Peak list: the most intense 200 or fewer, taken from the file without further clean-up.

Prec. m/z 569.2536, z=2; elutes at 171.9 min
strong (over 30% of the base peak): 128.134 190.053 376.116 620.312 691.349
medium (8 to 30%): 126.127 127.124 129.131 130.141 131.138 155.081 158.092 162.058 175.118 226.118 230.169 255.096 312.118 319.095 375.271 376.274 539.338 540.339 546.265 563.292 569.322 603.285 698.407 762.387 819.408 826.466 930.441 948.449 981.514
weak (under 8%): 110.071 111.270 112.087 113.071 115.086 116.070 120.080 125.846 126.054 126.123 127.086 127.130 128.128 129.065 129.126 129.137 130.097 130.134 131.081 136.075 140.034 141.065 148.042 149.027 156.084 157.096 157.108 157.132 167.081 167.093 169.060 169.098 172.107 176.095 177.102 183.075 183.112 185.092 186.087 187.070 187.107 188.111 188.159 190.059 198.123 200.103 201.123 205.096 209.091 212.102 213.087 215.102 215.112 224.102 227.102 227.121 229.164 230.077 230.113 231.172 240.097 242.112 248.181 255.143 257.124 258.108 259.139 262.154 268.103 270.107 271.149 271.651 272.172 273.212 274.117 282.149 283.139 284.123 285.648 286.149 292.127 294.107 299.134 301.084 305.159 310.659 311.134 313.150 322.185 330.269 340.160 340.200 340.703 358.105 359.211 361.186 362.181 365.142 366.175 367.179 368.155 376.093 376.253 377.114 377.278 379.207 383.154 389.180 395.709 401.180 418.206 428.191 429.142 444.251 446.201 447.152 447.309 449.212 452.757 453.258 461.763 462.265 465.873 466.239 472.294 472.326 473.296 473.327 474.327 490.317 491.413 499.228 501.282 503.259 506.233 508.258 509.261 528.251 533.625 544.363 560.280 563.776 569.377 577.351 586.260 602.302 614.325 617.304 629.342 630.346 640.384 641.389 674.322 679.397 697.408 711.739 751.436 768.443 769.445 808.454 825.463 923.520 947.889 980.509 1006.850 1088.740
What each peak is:
* 175.12 = y1
* 322.19 = y2
* 379.21 = y3
* 466.24 = y4
* 563.29 = y5
* 282.15 = y5++
* 620.31 = y6
* 310.66 = y6++
* 691.35 = y7
* 762.39 = y8
* 819.41 = y9
* 948.45 = y10
* 190.05 = b1
* 319.10 = b2
* 376.12 = b3
* 447.15 = b4
* 157.11 = y1-H2O
* 158.09 = y1-NH3
* 305.16 = y2-NH3
* 362.18 = y3-NH3
* 449.21 = y4-NH3
* 546.27 = y5-NH3
* 602.30 = y6-H2O
* 603.29 = y6-NH3
* 674.32 = y7-NH3
* 930.44 = y10-H2O
* 255.10 = b2-CH4SO
* 301.08 = b2-H2O
* 312.12 = b3-CH4SO
* 358.11 = b3-H2O
* 383.15 = b4-CH4SO
* 429.14 = b4-H2O
* 162.06 = a1
* 127.09 = internal GP-CO
* 129.07 = internal GA
* 155.08 = internal GP
* 157.10 = internal PS-CO
* 167.08 = internal PS-H2O
* 169.06 = internal EG-H2O
* 177.10 = internal GF-CO
* 185.09 = internal PS
* 187.07 = internal EG
* 200.10 = internal GAA
* 205.10 = internal GF
* 224.10 = internal GPS-H2O
* 226.12 = internal AGP
* 240.10 = internal EGA-H2O
* 242.11 = internal GPS
* 257.12 = internal GAAG
* 258.11 = internal EGA
* 274.12 = internal SGF-H2O
* 292.13 = internal SGF
* 299.13 = internal GPSG
* 313.15 = internal AGPS
* 389.18 = internal PSGF
* 112.09 = imm(R-NH3)
* 120.08 = imm(F)
* 126.12 = reporter
* 126.13 = reporter
* 127.12 = reporter
* 127.13 = reporter
* 128.13 = reporter
* 128.13 = reporter
* 129.13 = reporter
* 129.13 = reporter
* 129.14 = reporter
* 130.13 = reporter
* 130.14 = reporter
* 131.14 = reporter
* 156.08 = internal GP isotope
* 227.12 = internal AGP isotope
Leading candidate: [Acetyl]-M[Oxidation]EGAAGPSGFR [99%]
Modified residues: acetylation on the N-terminus and oxidation on M1; Mass error: +0.5 ppm; Matched intensity: 68%

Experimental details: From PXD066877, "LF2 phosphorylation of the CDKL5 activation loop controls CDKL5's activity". The sample comes from Chlamydomonas reinhardtii. Sample details: method: TMT 6-plex, Q Exactive Plus. The proteins underwent trypsin digestion. The fragmentation method was HCD.